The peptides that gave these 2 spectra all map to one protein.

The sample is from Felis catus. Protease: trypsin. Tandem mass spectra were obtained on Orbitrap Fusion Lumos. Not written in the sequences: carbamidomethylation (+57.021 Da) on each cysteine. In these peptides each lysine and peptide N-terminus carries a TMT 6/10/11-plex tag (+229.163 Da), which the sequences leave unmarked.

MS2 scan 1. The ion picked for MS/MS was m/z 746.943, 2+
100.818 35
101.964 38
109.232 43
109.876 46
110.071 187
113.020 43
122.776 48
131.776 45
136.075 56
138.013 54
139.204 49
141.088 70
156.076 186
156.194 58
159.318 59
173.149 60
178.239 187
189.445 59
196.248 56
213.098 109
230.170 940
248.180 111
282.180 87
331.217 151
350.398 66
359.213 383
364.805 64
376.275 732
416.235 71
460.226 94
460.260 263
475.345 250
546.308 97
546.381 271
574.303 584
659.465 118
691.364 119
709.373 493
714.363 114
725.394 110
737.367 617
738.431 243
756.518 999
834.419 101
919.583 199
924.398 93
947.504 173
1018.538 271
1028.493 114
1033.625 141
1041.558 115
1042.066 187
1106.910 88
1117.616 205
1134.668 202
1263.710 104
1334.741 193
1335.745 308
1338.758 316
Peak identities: 376.275: y1 | 475.345: y2 | 546.381: y3 | 659.465: y4 | 756.518: y5 | 919.583: y6 | 1033.625: y7 | 1134.668: y8 | 359.213: b1 | 460.260: b2 | 574.303: b3 | 737.367: b4 | 834.419: b5 | 947.504: b6 | 1018.538: b7 | 1117.616: b8 | 331.217: a1 | 546.308: a3 | 709.373: a4 | 738.431: precursor-NH3++ | 282.180: int(PLA) | 136.075: Y immonium | 230.170: cleaved tag
Putative peptide: ETNYPLAVK - 99%

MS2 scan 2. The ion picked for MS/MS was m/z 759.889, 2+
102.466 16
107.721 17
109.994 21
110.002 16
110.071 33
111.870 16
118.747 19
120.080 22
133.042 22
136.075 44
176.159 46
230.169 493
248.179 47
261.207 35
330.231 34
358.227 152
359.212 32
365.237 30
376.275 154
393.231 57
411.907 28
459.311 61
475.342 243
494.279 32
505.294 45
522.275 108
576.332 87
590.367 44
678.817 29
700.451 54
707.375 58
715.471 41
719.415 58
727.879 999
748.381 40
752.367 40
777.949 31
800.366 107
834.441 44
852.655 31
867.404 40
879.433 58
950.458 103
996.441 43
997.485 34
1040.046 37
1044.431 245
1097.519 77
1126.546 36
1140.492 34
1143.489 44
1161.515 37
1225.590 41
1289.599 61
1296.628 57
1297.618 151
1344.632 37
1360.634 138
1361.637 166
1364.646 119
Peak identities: 376.275: y1 | 475.342: y2 | 590.367: y3 | 719.415: y4 | 834.441: y5 | 997.485: y6 | 1126.546: y7 | 393.231: b1 | 522.275: b2 | 800.366: b4 | 1044.431: b6 | 1143.489: b7 | 365.237: a1 | 494.279: a2 | 136.075: Y immonium | 230.169: cleaved tag
Putative peptide: YEYDEDVK - 99%

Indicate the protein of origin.
Triosephosphate isomerase (USP5, A0ABI7XRR2).

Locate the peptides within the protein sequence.
YEYDEDVK (147-154), ETNYPLAVK (272-280).

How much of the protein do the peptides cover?
The protein has 1090 residues and they cover 17 of them (2%).